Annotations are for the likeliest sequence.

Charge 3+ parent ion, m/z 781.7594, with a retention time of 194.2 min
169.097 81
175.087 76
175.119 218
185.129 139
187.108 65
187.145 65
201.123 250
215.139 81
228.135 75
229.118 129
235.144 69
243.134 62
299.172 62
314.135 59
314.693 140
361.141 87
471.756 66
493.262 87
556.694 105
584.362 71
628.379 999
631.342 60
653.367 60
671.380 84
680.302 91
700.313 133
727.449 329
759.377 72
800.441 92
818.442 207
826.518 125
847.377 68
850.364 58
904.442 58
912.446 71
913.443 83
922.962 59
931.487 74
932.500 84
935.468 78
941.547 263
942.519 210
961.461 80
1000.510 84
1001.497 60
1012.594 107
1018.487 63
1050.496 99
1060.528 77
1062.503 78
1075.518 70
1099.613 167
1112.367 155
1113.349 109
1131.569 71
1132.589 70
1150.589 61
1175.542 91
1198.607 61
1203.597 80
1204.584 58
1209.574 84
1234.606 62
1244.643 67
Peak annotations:
| m/z | ion |
|---|---|
| 175.119 | y1 |
| 628.379 | y6 |
| 314.693 | y6++ |
| 727.449 | y7 |
| 826.518 | y8 |
| 941.547 | y9 |
| 1099.613 | y11 |
| 671.380 | b6 |
| 818.442 | b7 |
| 1131.569 | b10 |
| 1244.643 | b11 |
| 759.377 | b14++ |
| 653.367 | b6-H2O |
| 800.441 | b7-H2O |
| 169.097 | int(PA) |
| 185.129 | int(AL) |
| 187.145 | int(TL-CO) |
| 201.123 | int(LS) |
| 215.139 | int(TL) |
| 314.135 | int(PDT) |
Candidates, best first:
1. EKATQIFPDTLSADVVPALTAR - fairly confident
Theoretical neutral mass: 2342.2482 Da
Explained intensity: 50%
Residues whose order the peaks leave open: E1-I6, P8-T10, S12-A13, P17-A21

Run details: Protease for the digest: trypsin. Setup: Q Exactive, HCD.